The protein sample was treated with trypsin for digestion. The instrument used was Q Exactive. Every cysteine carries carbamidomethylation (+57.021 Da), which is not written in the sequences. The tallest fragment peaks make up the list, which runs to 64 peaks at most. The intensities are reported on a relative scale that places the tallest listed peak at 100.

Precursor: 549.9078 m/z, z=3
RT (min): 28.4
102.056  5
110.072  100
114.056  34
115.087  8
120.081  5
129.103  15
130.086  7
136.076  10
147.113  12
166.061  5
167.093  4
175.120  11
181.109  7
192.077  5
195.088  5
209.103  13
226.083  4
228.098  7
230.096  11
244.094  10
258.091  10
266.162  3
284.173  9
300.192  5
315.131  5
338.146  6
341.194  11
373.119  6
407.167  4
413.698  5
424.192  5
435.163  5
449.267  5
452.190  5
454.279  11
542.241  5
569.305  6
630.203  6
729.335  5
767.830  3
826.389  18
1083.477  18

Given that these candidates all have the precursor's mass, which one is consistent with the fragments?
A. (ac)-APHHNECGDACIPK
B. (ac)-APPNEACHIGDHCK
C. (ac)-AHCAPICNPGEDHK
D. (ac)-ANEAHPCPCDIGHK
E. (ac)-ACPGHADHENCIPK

Answer D: (ac)-ANEAHPCPCDIGHK. Matched b and y ions by option: 3 for A, 4 for B, 4 for C, 13 for D and 5 for E.

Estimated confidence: confident
Annotated peaks: H immonium = 110.072 | b1 = 114.056 | y7 = 826.389 | y9 = 1083.477 | y1-H2O = 129.103 | int AH = 209.103 | y1 = 147.113 | y4 = 454.279 | int PC-CO = 230.096 | y3 = 341.194 | int PC = 258.091 | int NE = 244.094 | y2 = 284.173 | b2 = 228.098 | y1-NH3 = 130.086 | int AH-CO = 181.109 | int PCD = 373.119 | y5 = 569.305 | int PCPCD = 630.203 | int EAH = 338.146 | int NEAH = 452.190 | int GH = 195.088 | y9++ = 542.241 | E immonium = 102.056 | int NEA = 315.131 | y7++ = 413.698 | y6 = 729.335 | int GH-CO = 167.093 | int NE-H2O = 226.083 | y13++ = 767.830 | y2-H2O = 266.162